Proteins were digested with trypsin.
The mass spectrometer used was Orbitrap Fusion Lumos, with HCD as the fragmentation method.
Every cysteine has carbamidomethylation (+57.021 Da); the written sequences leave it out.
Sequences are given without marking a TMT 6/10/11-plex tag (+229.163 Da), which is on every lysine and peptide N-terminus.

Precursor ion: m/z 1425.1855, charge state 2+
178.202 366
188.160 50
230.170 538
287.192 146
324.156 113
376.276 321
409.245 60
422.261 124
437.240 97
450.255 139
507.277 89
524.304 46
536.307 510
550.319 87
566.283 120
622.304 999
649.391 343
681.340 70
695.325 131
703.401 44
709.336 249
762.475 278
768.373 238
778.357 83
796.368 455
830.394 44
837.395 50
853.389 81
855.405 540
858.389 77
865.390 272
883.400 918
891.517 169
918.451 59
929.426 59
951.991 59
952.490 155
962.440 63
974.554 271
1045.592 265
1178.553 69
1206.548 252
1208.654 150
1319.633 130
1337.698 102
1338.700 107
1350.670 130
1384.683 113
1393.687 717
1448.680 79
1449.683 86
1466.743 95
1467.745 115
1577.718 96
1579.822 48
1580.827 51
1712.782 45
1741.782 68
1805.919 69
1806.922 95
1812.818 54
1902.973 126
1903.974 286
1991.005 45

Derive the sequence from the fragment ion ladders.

The 2+ precursor ion, m/z 1425.1855, has neutral mass 2848.356 Da.

y series, reading in from the C-terminus, initial value water plus a proton (19.018):
y1 376.276: +357.258 = K(+229.16)
y2 536.307: +160.031 = C(+57.02)
y3 649.391: +113.084 = L/I
y4 762.475: +113.084 = L/I
y5 891.517: +129.042 = E
From the last y ion up to MH+: 1957.85 = a gap that this step does not resolve

b series, read from the N-terminus, beginning at a proton (1.007):
b1 287.192: +286.185 = G with the terminal +229.16
b2 450.255: +163.063 = Y
b3 507.277: +57.022 = G
b4 622.304: +115.027 = D
b5 709.336: +87.032 = S
b6 796.368: +87.032 = S
b7 883.400: +87.032 = S
b(n) 1206.548: +323.148 = a mass that would fit H + W
b(n) 1319.633: +113.085 = L/I
b(n) 1448.680: +129.047 = E
b(n) 1577.718: +129.038 = E

Across the two ladders, b 1577.718 to the complement of y 891.517: 381.14 = a gap that this step does not resolve

What the steps support is GYGDSSS<323.148>LEE<381.14>ELLCK; they leave the rest open. L stands for leucine or isoleucine, which have the same mass.

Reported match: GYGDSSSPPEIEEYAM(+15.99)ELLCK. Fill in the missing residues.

The gap of 323.148 is PPE, calculated 323.148.
The gap of 381.14 is YAM(+15.99), calculated 381.136.
Peptide mass: 2848.355 Da (calculated).

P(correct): 0.99
Assignments: 230.170 = tag ion; 287.192 = b1; 324.156 = PPE internal; 376.276 = y1; 422.261 = a2; 437.240 = PPEI internal; 450.255 = b2; 507.277 = b3; 536.307 = y2; 566.283 = PPEIE internal; 622.304 = b4; 649.391 = y3; 681.340 = a5; 695.325 = PPEIEE internal; 709.336 = b5; 762.475 = y4; 768.373 = a6; 778.357 = b6-H2O; 796.368 = b6; 855.405 = a7; 865.390 = b7-H2O; 883.400 = b7; 891.517 = y5; 962.440 = b8-H2O; 974.554 = y6-CH4SO; 1045.592 = y7-CH4SO; 1178.553 = a10; 1206.548 = b10; 1208.654 = y8-CH4SO; 1319.633 = b11; 1337.698 = y9-CH4SO; 1338.700 = y9-CH4SO 13C; 1448.680 = b12; 1449.683 = b12 13C; 1466.743 = y10-CH4SO; 1467.745 = y10-CH4SO 13C; 1577.718 = b13; 1579.822 = y11-CH4SO; 1580.827 = y11-CH4SO 13C; 1805.919 = y13-CH4SO; 1806.922 = y13-CH4SO 13C; 1902.973 = y14-CH4SO